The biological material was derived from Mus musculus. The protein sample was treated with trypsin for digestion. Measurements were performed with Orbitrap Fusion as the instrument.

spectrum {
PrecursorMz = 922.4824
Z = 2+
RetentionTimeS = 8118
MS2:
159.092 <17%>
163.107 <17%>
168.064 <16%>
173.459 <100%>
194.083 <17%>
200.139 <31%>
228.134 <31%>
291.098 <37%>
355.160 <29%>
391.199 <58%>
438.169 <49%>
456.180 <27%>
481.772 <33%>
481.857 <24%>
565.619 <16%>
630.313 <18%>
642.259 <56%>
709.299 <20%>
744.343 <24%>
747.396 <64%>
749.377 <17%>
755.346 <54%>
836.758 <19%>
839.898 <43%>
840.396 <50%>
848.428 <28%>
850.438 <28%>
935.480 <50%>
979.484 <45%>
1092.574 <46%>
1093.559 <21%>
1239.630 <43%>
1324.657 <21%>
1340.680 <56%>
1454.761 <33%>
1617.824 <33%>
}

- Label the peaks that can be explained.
  y7+ at 850.44, y8+ +E at 979.48, y9+ +L at 1092.57, y10+ +F at 1239.63, y11+ +T at 1340.68, b2+ +NL at 228.13, b3+ +Y at 391.20, a2+ at 200.14

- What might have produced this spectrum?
  NLYLTFLEYDGNLLR
Confidence: 0.99
Other contenders: none close

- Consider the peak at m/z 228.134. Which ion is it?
  The peak at m/z 228.134 comes from b2+, that is, the first 2 residues (NL), charge 1+.

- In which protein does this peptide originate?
  Xylosyl- and glucuronyltransferase LARGE1 (Large1, Q9Z1M7), residues 399 to 413.